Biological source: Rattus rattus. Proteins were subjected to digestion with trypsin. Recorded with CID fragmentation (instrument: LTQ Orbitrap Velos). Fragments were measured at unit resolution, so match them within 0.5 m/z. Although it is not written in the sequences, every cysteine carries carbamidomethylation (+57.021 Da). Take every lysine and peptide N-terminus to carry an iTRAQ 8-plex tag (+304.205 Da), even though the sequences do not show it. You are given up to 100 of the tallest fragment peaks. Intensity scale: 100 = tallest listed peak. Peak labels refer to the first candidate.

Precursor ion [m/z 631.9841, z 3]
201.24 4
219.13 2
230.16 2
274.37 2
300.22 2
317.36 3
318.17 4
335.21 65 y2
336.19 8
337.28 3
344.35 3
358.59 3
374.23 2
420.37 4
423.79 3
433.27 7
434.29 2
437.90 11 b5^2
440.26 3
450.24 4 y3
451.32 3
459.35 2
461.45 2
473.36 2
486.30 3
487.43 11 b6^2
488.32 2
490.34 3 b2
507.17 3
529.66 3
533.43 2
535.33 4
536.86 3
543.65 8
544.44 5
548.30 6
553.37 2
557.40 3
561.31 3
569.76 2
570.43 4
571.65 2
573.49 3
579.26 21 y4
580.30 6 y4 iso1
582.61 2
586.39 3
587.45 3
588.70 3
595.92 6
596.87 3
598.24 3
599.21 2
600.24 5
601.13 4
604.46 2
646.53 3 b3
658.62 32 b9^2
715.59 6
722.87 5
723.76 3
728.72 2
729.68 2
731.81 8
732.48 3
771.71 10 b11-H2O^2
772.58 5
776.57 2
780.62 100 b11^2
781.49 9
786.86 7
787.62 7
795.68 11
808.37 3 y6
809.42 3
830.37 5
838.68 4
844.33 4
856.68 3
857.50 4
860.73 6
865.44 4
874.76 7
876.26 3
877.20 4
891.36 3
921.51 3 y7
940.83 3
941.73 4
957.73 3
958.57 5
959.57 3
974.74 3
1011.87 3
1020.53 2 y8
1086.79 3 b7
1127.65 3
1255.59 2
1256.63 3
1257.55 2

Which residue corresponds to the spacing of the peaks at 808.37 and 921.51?
The interval measures 113.14 and matches leucine or isoleucine (L/I), residue mass 113.08.

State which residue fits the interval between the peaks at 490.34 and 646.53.
Difference 156.19, in line with arginine (R) (residue mass 156.10).

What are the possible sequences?
QGRVEVLNDEDCR
How sure: 99%
Competing matches: none

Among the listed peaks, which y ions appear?
y2, y3, y4, y6, y7 and y8.

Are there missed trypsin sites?
The chain stayed uncut after R3, which makes 1.

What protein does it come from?
Nucleoredoxin (Nxn, A0A8I6A4C2, Rattus norvegicus), residues 291 to 303.